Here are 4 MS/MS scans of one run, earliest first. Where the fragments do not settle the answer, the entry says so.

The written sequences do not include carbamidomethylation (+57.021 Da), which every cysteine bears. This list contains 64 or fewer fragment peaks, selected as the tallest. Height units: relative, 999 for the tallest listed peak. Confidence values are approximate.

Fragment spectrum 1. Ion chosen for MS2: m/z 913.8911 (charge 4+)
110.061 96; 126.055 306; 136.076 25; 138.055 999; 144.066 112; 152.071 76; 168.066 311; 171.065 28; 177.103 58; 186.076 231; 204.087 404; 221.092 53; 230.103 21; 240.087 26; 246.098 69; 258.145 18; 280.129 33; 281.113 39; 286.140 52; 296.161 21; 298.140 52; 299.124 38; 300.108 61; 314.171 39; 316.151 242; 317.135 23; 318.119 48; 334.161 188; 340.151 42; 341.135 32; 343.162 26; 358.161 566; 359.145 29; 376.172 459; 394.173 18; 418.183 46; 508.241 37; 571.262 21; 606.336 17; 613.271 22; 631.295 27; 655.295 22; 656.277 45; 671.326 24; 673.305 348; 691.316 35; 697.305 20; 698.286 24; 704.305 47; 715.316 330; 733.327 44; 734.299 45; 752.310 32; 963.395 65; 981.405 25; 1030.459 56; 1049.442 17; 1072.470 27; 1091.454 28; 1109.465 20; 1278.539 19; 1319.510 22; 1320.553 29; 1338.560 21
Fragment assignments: none made
What it could be: unassigned
Observed mass: 3651.535 Da

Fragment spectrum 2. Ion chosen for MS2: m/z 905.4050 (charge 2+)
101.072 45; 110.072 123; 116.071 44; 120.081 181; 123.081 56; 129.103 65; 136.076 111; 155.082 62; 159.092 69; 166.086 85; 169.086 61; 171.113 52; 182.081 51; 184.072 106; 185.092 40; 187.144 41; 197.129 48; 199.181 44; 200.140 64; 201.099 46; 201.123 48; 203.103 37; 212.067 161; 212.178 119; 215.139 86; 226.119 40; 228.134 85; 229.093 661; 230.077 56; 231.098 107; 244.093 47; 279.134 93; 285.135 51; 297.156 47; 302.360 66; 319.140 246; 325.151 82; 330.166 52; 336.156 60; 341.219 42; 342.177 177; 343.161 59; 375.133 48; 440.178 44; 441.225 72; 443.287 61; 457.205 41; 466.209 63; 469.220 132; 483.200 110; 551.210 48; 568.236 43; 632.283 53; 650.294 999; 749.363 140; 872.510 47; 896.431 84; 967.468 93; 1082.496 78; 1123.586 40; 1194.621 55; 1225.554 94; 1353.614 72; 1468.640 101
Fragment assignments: none made
What it could be: no confident match
Observed mass: 1808.795 Da

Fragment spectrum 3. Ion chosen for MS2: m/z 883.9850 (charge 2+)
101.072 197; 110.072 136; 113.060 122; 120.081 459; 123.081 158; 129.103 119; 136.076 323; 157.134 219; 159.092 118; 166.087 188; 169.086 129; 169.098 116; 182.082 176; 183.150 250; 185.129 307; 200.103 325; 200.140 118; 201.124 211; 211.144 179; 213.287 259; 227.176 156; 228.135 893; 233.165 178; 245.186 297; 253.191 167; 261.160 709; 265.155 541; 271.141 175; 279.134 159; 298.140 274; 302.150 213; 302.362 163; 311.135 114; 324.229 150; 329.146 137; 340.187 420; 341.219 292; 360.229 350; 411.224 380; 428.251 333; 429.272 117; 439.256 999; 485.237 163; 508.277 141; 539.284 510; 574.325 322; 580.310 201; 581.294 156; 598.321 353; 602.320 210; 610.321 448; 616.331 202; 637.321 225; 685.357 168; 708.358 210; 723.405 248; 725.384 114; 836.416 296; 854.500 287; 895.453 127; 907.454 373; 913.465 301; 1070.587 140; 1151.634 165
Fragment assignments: none made
What it could be: not identified
Observed mass: 1765.955 Da

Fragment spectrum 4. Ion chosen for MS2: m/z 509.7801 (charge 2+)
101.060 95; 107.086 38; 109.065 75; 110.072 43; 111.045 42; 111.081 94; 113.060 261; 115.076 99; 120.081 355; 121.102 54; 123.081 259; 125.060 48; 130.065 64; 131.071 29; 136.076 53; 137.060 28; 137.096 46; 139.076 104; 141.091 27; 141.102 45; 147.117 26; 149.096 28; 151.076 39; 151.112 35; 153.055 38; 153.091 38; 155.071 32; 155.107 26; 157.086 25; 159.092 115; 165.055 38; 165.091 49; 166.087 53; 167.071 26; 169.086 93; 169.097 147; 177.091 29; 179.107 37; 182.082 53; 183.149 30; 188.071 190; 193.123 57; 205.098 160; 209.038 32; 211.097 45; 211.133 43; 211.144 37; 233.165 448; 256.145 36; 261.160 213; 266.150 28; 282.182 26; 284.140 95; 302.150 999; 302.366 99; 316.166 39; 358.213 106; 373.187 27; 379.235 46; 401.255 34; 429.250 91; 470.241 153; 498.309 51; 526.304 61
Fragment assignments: none made
What it could be: unknown
Observed mass: 1017.546 Da

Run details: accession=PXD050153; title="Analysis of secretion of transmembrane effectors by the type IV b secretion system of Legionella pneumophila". In terms of species, the sample is from Legionella pneumophila. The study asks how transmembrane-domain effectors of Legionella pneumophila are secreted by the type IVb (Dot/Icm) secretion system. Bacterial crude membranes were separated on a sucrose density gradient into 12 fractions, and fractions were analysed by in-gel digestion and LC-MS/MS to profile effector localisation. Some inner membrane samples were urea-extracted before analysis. The digest was prepared with trypsin. Which instrument and fragmentation? Q Exactive and HCD.